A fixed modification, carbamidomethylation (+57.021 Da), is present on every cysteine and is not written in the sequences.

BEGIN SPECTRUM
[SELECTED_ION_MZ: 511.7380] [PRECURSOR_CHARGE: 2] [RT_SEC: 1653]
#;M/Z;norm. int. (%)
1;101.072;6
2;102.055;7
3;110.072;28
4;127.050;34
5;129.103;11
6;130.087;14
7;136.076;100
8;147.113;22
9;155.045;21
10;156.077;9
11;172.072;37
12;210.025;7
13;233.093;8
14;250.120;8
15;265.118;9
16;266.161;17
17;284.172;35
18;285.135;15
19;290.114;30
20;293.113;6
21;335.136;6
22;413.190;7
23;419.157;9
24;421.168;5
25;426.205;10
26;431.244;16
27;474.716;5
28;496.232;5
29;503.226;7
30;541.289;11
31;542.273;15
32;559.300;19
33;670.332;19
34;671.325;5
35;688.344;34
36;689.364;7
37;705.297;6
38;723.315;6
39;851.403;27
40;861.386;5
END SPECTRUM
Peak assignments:
| m/z | ion |
|---|---|
| 147.113 | y1 |
| 284.172 | y2 |
| 431.244 | y3 |
| 559.300 | y4 |
| 688.344 | y5 |
| 851.403 | y6 |
| 426.205 | y6²⁺ |
| 172.072 | b2 |
| 335.136 | b3 |
| 129.103 | y1-H2O |
| 130.087 | y1-NH3 |
| 266.161 | y2-H2O |
| 541.289 | y4-H2O |
| 542.273 | y4-NH3 |
| 670.332 | y5-H2O |
| 671.325 | y5-NH3 |
| 474.716 | y7-NH3²⁺ |
| 155.045 | b2-NH3 |
| 503.226 | precursor-NH3²⁺ |
| 265.118 | int. YE-CO |
| 285.135 | int. FH |
| 293.113 | int. YE |
| 413.190 | int. QFH |
| 101.072 | imm Q |
| 102.055 | imm E |
| 110.072 | imm H |
| 136.076 | imm Y |
Proposed peptide: GNYEQFHK (prob. 0.99)
Modifications: none; Formula: C46H63N13O14; Calculated mass: 1021.4617 Da; Precursor error: -0.3 ppm; Intensity explained: 79%; Backbone bonds with an ion: 6 of 7; Observed mass: 1021.461 Da; Residues whose order the peaks leave open: G1-N2

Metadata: The protease used was trypsin. Run on Q Exactive, fragmented with HCD.